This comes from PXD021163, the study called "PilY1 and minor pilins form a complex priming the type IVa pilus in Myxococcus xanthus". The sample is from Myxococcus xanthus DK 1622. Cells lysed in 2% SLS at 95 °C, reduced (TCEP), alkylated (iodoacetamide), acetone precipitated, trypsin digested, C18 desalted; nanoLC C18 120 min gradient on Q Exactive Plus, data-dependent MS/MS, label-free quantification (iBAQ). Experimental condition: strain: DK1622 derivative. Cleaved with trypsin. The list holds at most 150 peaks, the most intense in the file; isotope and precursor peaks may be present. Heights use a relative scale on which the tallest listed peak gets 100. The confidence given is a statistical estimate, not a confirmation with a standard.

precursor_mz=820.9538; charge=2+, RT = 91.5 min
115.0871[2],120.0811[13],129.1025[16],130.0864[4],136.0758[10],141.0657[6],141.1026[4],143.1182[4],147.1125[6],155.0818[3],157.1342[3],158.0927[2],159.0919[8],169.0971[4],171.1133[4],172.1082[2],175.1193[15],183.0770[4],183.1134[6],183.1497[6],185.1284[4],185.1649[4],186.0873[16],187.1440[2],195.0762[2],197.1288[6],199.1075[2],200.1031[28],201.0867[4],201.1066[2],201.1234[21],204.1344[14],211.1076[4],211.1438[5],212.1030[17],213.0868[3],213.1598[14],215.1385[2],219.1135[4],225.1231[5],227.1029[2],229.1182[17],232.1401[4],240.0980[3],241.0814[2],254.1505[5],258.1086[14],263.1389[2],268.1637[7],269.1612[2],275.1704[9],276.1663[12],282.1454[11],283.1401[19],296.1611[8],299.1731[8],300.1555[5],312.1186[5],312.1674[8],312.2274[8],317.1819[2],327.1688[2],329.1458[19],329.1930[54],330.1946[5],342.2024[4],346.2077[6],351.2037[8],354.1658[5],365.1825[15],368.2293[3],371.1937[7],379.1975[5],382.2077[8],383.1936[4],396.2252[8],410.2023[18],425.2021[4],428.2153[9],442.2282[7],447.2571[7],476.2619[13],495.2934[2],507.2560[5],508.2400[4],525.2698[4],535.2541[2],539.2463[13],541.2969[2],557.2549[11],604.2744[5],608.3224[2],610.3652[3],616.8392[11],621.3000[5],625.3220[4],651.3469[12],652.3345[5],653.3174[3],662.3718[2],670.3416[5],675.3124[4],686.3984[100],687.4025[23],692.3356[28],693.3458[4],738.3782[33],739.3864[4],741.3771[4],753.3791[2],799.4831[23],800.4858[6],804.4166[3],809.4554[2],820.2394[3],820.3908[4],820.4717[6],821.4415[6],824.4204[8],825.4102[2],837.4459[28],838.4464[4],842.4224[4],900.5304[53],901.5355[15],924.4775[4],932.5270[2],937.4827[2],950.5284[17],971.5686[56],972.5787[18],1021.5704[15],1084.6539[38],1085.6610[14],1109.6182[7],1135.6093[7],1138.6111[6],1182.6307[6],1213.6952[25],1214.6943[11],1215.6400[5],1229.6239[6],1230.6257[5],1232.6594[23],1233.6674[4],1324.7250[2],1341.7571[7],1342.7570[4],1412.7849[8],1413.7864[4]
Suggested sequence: EVAQELATLPLFPGR
Estimated confidence: 0.99
Alternative assignments: none in contention
Modifications: none | Chemical formula: C75H121N19O22 | Calculated monoisotopic mass: 1639.8934 Da | Backbone bonds with an ion: 12 of 14 | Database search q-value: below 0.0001 | Protein match: DNA-directed DNA polymerase (holA, Q1D8K5) | Protein positions: 62-76 | Neutral mass: 1639.893 Da | Order not shown by the fragments: E1-V2, P10-L11
Peak assignments: 120.0811 imm F, 143.1182 internal VA-CO, 155.0818 internal PG, 157.1342 internal LA-CO, 158.0927 y1-NH3, 171.1133 internal VA, 172.1082 internal AQ-CO, 175.1193 y1, 183.1497 internal LP-CO, 185.1284 internal LA, 187.1440 internal TL-CO, 197.1288 internal TL-H2O, 200.1031 internal AQ, 201.1066 internal AQ+i, 201.1234 a2, 211.1076 b2-H2O, 211.1438 internal LP, 215.1385 internal TL, 229.1182 b2, 232.1401 y2, 240.0980 internal QE-H2O, 258.1086 internal QE, 282.1454 b3-H2O, 299.1731 internal VAQ, 300.1555 b3, 312.1674 y3-NH3, 329.1458 internal AQE, 329.1930 y3, 330.1946 y3+i, 371.1937 internal QEL, 410.2023 b4-H2O, 428.2153 b4, 442.2282 internal AQEL, 476.2619 y4, 539.2463 b5-H2O, 557.2549 b5, 652.3345 b6-H2O, 653.3174 b6-NH3, 662.3718 y12-H2O(2+), 670.3416 b6, 686.3984 y6, 687.4025 y6+i, 741.3771 b7, 799.4831 y7, 800.4858 y7+i, 824.4204 b8-H2O, 842.4224 b8, 900.5304 y8, 901.5355 y8+i, 971.5686 y9, 972.5787 y9+i, 1084.6539 y10, 1085.6610 y10+i, 1213.6952 y11, 1214.6943 y11+i, 1324.7250 y12-NH3, 1341.7571 y12, 1342.7570 y12+i, 1412.7849 y13, 1413.7864 y13+i